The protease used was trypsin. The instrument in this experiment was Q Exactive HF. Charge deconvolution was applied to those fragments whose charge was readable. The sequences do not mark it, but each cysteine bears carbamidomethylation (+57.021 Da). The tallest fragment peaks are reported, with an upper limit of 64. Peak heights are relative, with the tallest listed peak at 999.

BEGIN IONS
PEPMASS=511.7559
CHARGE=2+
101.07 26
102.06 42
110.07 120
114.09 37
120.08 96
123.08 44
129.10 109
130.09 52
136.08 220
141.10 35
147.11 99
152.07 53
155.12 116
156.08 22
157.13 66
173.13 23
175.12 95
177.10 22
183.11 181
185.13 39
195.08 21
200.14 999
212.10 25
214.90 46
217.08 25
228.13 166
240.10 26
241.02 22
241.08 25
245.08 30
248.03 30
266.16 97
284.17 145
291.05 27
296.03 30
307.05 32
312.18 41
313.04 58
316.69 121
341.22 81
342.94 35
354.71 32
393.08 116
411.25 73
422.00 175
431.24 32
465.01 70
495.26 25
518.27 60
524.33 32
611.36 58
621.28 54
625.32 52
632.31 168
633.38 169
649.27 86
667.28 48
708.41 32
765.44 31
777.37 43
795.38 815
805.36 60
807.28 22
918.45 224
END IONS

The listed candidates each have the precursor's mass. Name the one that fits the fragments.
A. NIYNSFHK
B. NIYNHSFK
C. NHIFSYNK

A.

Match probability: 0.99
Peaks accounted for:
immonium H: 110.07
immonium F: 120.08
y1-H2O: 129.10
y1-NH3: 130.09
immonium Y: 136.08
y1: 147.11
a2: 200.14
b2: 228.13
y2-H2O: 266.16
y2: 284.17
y3: 431.24
y4: 518.27
y5: 632.31
y6-H2O: 777.37
y6: 795.38